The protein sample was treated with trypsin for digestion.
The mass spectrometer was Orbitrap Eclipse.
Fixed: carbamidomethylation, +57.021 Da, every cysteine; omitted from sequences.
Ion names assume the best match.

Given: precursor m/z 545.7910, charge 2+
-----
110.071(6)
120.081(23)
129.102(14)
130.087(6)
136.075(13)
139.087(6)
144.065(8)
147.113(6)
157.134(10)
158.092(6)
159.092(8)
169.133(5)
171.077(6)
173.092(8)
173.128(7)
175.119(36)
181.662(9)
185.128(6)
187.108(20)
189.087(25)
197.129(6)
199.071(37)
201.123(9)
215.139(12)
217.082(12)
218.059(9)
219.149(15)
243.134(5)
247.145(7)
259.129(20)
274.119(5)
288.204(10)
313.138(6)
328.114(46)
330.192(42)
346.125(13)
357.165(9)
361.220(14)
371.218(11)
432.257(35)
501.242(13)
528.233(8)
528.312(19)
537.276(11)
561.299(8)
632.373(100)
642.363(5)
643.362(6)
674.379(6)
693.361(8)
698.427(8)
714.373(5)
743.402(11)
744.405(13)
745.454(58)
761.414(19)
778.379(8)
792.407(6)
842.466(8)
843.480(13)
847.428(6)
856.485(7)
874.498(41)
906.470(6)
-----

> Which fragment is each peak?
175.119 (y(1)); 361.220 (y(3)); 432.257 (y(4)); 632.373 (y(6)); 745.454 (y(7)); 874.498 (y(8)); 217.082 (b(2)); 346.125 (b(3)); 158.092 (y(1)-NH3); 528.312 (y(5)-NH3); 856.485 (y(8)-H2O); 199.071 (b(2)-H2O); 328.114 (b(3)-H2O); 528.233 (b(5)-H2O); 189.087 (a(2)); 537.276 (precursor-NH3++); 157.134 (int(LA-CO)); 173.128 (int(LS-CO)); 185.128 (int(LA)); 187.108 (int(SV)); 201.123 (int(LS)); 215.139 (int(EL-CO)); 243.134 (int(EL))

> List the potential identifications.
DTELSLASVR, almost certain, 99%

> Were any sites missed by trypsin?
The peptide contains none.

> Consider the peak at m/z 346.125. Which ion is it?
Peak at m/z 346.125, assigned b(3): the first 3 residues (DTE), charge 1+.